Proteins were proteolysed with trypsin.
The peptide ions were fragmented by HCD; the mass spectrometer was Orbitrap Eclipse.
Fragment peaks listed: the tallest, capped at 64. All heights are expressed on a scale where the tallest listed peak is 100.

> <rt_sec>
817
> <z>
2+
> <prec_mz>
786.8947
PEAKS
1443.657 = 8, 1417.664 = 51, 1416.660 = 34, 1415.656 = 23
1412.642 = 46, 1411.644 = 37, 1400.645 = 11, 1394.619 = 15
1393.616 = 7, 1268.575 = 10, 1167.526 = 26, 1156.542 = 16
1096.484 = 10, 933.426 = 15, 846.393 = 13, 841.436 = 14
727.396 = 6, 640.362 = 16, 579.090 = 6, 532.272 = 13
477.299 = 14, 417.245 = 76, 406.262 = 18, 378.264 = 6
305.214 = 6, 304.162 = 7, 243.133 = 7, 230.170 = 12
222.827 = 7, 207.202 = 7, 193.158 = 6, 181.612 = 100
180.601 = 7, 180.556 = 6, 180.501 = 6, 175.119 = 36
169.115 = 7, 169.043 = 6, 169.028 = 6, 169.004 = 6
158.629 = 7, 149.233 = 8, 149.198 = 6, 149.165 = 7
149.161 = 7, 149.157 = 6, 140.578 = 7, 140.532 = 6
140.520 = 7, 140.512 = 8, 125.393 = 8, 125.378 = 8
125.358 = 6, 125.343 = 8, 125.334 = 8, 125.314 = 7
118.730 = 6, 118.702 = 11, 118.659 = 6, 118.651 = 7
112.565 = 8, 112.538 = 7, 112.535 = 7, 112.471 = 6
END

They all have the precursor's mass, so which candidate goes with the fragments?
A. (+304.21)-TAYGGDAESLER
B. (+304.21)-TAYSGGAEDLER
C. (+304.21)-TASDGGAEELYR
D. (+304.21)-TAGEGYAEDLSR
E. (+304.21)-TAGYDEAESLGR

Final answer: B, (+304.21)-TAYSGGAEDLER. Matches (b and y ions) = 10 for A, 14 for B, 5 for C, 5 for D and 5 for E.

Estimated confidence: near certain, 99%
Peaks accounted for: y(1) 175.119, y(2) 304.162, y(3) 417.245, y(4) 532.272, y(8) 846.393, y(9) 933.426, y(10) 1096.484, y(11) 1167.526, b(1) 406.262, b(2) 477.299, b(3) 640.362, b(4) 727.396, b(6) 841.436, b(9) 1156.542, a(1) 378.264, tag ion 305.214